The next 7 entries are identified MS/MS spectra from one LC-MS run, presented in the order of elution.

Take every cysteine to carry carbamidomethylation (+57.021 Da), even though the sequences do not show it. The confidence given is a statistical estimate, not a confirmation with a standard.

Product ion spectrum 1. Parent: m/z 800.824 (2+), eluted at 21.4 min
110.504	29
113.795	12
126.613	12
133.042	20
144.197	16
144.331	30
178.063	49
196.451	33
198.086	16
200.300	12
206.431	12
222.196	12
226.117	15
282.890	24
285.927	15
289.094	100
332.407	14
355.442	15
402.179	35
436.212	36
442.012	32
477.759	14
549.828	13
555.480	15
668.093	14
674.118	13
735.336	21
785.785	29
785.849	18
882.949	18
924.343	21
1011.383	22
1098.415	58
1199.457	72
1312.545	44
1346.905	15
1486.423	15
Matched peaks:
- y4, 436.212
- y8, 924.343
- y9, 1011.383
- y10, 1098.415
- y11, 1199.457
- y12, 1312.545
- b2, 289.094
- b3, 402.179
- a1, 133.042
Putative peptide: CQLTSSDEEDSSSR [probable, 90%]
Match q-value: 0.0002; Protein match: Supervillin d (svild, A0A671UP99); Protein positions: 176-189; Organism: Sparus aurata; Measured neutral mass: 1599.633 Da; Order not shown by the fragments: C1-Q2, D7-D10, S11-R14

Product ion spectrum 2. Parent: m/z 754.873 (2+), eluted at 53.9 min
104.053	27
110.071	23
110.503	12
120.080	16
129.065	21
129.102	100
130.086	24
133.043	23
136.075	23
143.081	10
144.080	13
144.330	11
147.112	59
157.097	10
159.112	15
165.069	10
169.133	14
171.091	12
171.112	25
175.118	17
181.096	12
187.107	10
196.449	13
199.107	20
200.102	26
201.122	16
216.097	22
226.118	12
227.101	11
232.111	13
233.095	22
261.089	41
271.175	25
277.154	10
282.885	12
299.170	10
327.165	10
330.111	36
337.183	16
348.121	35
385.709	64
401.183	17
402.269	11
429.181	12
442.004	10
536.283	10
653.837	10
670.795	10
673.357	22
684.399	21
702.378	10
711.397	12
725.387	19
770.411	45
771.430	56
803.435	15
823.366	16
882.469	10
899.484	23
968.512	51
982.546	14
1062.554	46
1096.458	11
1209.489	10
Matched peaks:
- y1, 147.112
- y4, 402.269
- y7, 684.399
- y8, 771.430
- y9, 899.484
- y10, 1062.554
- b2, 261.089
- b3, 348.121
- y1-18, 129.102
- y1-17, 130.086
- y9-17, 882.469
- b3-18, 330.111
- b4-18, 429.181
- a2, 233.095
- M immonium, 104.053
- Y immonium, 136.075
Putative peptide: MESVYQSGPQGVVK [confident, 99%]
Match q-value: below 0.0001; Protein match: Msx2-interacting protein (SPEN, A0A671YPP0); Protein positions: 2663-2676; Organism: Sparus aurata; Measured neutral mass: 1507.731 Da; Order not shown by the fragments: M1-E2, G8-Q10, G11-V13

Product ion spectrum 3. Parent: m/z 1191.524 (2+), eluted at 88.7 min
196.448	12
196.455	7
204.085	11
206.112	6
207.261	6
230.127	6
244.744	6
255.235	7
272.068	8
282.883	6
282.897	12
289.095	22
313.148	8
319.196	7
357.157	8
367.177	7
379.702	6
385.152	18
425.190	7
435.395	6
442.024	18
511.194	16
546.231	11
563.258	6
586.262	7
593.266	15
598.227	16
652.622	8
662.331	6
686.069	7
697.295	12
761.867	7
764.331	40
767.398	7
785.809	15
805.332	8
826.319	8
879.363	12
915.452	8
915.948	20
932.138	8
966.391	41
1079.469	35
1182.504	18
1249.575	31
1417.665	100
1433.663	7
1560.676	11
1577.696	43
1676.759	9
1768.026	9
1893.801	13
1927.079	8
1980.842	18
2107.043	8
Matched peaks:
- y3, 319.196
- y6, 593.266
- y8, 764.331
- y9, 879.363
- y10, 966.391
- y11, 1079.469
- y13, 1249.575
- y15, 1417.665
- y16, 1577.696
- y17, 1676.759
- y19, 1893.801
- y20, 1980.842
- b2, 289.095
- b5, 546.231
- b7, 805.332
- y16-17, 1560.676
- b2-17, 272.068
- b3-17, 385.152
- precursor-18(2+), 1182.504
- int(VCP), 357.157
Putative peptide: QCISGCVCPAGLLSDGNGGCTAK [confident, 99%]
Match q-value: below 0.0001; Protein match: VWFD domain-containing protein (A0A671WTC0); Protein positions: 759-781; Organism: Sparus aurata; Measured neutral mass: 2381.033 Da; Order not shown by the fragments: Q1-C2, P9-A10, G11-L12, G16-N17, G18-C20, T21-K23

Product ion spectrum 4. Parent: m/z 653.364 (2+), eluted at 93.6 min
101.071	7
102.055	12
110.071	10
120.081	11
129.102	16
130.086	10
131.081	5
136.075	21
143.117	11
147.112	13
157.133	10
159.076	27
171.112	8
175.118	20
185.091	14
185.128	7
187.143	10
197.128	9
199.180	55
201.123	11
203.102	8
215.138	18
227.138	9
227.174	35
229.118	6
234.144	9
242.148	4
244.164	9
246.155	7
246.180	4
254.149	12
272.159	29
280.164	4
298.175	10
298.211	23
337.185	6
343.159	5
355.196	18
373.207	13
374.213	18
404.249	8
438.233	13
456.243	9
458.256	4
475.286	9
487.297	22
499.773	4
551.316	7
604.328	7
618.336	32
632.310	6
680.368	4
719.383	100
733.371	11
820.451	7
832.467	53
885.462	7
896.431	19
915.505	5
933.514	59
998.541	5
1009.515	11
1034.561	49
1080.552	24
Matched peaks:
- y1, 175.118
- y2, 246.155
- y3, 374.213
- y4, 487.297
- y5, 618.336
- y6, 719.383
- y7, 832.467
- y8, 933.514
- y9, 1034.561
- b2, 159.076
- b3, 272.159
- b4, 373.207
- y8-18, 915.505
- y8-18(2+), 458.256
- b3-18, 254.149
- b4-18, 355.196
- b5-18, 456.243
- a2, 131.081
- a3, 244.164
- int(GL-28), 143.117
- int(GL), 171.112
- int(TT-18), 185.091
- int(LT-28), 187.143
- int(LT-18), 197.128
- int(TT), 203.102
- int(LT), 215.138
- int(IQ), 242.148
- Q immonium, 101.071
Putative peptide: TGLTTLTMIQAR [confident, 99%]
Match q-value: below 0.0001; Measured neutral mass: 1304.713 Da; Order not shown by the fragments: T1-G2

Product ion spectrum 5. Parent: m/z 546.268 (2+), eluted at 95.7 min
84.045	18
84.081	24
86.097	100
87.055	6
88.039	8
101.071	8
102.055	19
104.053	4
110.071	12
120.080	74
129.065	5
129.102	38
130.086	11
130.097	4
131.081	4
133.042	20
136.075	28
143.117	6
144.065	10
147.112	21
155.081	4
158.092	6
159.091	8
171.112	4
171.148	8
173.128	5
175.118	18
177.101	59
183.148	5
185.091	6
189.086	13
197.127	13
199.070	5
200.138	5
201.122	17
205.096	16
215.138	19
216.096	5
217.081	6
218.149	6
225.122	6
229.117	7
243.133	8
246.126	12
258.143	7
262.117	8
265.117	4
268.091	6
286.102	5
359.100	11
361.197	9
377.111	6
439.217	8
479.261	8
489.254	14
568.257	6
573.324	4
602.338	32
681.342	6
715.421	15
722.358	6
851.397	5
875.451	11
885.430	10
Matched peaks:
- y1, 175.118
- y2, 361.197
- y3, 489.254
- y4, 602.338
- y5, 715.421
- y6, 875.451
- b2, 217.081
- b3, 377.111
- y1-17, 158.092
- b2-18, 199.070
- b3-18, 359.100
- a1, 88.039
- a2, 189.086
- Q-17 immonium, 84.045
- L/I immonium, 86.097
- Q immonium, 101.071
- C(cam) immonium, 133.042
- W immonium, 159.091
Putative peptide: DTCILQWR [confident, 99%]
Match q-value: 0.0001; Protein match: EMAP like 3 (EML3, A0A671X4D2); Protein positions: 965-972; Organism: Sparus aurata; Measured neutral mass: 1090.521 Da; Order not shown by the fragments: D1-T2

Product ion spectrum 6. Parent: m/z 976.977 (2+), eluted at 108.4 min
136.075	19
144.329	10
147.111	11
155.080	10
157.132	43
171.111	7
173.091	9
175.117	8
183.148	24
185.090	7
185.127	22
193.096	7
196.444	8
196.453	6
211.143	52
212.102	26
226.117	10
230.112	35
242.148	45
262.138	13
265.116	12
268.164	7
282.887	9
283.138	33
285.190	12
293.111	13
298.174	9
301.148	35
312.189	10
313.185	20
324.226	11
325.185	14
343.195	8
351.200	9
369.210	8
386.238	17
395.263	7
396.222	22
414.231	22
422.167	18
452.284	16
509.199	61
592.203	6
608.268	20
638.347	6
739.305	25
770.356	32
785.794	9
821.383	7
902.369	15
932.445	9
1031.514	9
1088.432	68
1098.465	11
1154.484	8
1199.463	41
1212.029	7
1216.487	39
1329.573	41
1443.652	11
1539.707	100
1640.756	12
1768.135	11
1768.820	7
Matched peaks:
- y1, 147.111
- y2, 262.138
- y3, 422.167
- y4, 509.199
- y5, 608.268
- y6, 739.305
- y7, 902.369
- y9, 1088.432
- y10, 1216.487
- y11, 1329.573
- y13, 1539.707
- y13(2+), 770.356
- y14, 1640.756
- y16, 1768.820
- b2, 185.127
- b3, 242.148
- b4, 313.185
- b5, 414.231
- y10-17, 1199.463
- y17-18(2+), 932.445
- b5-18, 396.222
- a2, 157.132
- a4, 285.190
- a5, 386.238
- int(AT-18), 155.080
- int(IG), 171.111
- int(AT), 173.091
- int(PL-28), 183.148
- int(PL), 211.143
- int(GAT-18), 212.102
- int(GAT), 230.112
- int(EY-28), 265.116
- int(EY), 293.111
- int(TPL), 312.189
- int(PLI), 324.226
- int(IGAT), 343.195
- int(PLIQ), 452.284
- int(PLIQGE), 638.347
- Y immonium, 136.075
Putative peptide: AIGATPLIQGEYMVSCDK [confident, 99%]
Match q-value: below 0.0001; Measured neutral mass: 1951.939 Da; Order not shown by the fragments: A1-I2, P6-L7, G10-E11

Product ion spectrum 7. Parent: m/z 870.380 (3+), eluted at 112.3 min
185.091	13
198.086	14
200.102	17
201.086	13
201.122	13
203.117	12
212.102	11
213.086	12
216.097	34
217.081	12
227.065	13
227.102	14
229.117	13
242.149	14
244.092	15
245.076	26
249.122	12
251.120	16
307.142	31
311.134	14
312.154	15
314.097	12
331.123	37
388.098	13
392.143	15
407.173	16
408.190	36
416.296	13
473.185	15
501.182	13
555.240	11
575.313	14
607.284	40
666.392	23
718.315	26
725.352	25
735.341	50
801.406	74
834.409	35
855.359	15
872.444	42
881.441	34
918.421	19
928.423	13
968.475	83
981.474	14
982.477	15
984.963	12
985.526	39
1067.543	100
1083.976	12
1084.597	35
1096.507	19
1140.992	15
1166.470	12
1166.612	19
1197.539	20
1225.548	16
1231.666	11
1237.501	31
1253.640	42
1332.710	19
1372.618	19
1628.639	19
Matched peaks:
- y2, 307.142
- y3, 408.190
- y5, 607.284
- y6, 735.341
- y7, 834.409
- y8, 981.474
- y9, 1096.507
- y10, 1225.548
- y11, 1372.618
- y16(2+), 918.421
- y20(2+), 1140.992
- b2, 201.086
- b11, 1166.470
- b12, 1237.501
- b15, 1628.639
- y6-17, 718.315
- b3-18, 311.134
- int(SQD), 331.123
- int(FED), 392.143
- y8 M+1, 982.477
Putative peptide: [+42.0106]-ASQDSENPSHAAFEDFVQAQTCK [confident, 99%]
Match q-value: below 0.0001; Protein match: Molecule interacting with CasL protein 1 (MICAL1, A0A671UJ42); Protein positions: 2-24; Organism: Sparus aurata; Measured neutral mass: 2608.118 Da; Order not shown by the fragments: A1-S2, D4-N7, P8-A11, A19-Q20, C22-K23
Another precursor seems to contribute: EDIQSVVSGVTTAYNR, 2+, precursor 869.94. Ions: b2 245.076, y6 725.352, y8 881.441, y9 968.475, y10 1067.543, y11 1166.612, y12 1253.640

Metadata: Organism of origin: Sparus aurata. Gilthead seabream were exposed to mild and more intense levels of different stressors (overcrowding, repeated net-handling, hypoxia) in triplicate tanks, with four fish per tank sampled. Skin mucus proteomes were profiled by shotgun proteomics to find minimally invasive stress biomarkers and stress-related pathway changes. Recorded for this sample: material: skin mucus; treatment: repeated net-handling. The proteins underwent trypsin digestion. Acquisition was done on Q Exactive.